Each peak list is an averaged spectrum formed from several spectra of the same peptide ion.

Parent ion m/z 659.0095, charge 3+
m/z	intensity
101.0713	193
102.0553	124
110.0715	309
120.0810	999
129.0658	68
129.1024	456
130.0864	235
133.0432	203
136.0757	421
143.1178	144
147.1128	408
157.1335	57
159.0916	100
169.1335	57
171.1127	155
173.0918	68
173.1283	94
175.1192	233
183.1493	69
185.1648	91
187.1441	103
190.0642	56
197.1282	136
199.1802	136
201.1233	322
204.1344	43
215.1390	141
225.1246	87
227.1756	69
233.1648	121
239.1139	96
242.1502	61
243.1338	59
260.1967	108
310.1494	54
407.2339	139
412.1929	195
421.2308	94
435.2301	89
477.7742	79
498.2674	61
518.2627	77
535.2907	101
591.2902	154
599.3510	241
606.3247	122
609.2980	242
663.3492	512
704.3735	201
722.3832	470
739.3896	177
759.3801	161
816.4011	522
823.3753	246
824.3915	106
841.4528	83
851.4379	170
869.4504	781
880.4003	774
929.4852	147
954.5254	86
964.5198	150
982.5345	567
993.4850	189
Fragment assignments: {"147.1128": "y1", "260.1967": "y2", "407.2339": "y3", "535.2907": "y4", "606.3247": "y5", "663.3492": "y6", "823.3753": "y7", "412.1929": "y7++", "880.4003": "y8", "993.4850": "y9", "243.1338": "b2", "609.2980": "b5", "722.3832": "b6", "869.4504": "b7", "435.2301": "b7++", "982.5345": "b8", "129.1024": "y1-H2O", "130.0864": "y1-NH3", "518.2627": "y4-NH3", "599.3510": "y6-CH4SO", "759.3801": "y7-CH4SO", "816.4011": "y8-CH4SO", "929.4852": "y9-CH4SO", "225.1246": "b2-H2O", "591.2902": "b5-H2O", "704.3735": "b6-H2O", "851.4379": "b7-H2O", "964.5198": "b8-H2O", "102.0553": "a1", "215.1390": "a2", "841.4528": "a7", "129.0658": "internal-GA", "143.1178": "internal-LG-CO", "171.1127": "internal-LG", "199.1802": "internal-LL-CO", "227.1756": "internal-LL", "239.1139": "internal-TH", "242.1502": "internal-QL", "101.0713": "immonium Q", "110.0715": "immonium H", "120.0810": "immonium F", "133.0432": "immonium C(cam)", "824.3915": "y7 isotope"}
Best match: EITHQLFLLGC(+57.02)GAQM(+15.99)LK
Est. probability: 99%
Other candidates: none close
Mods: carbamidomethylation on C11 and oxidation on M15
Share of listed intensity explained: 81%
Backbone bonds with an ion: 13 of 16
From protein: Putative acyl-CoA dehydrogenase AidB (aidB, P33224)

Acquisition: Species of origin: Escherichia coli. The technique used to fragment the peptides was HCD.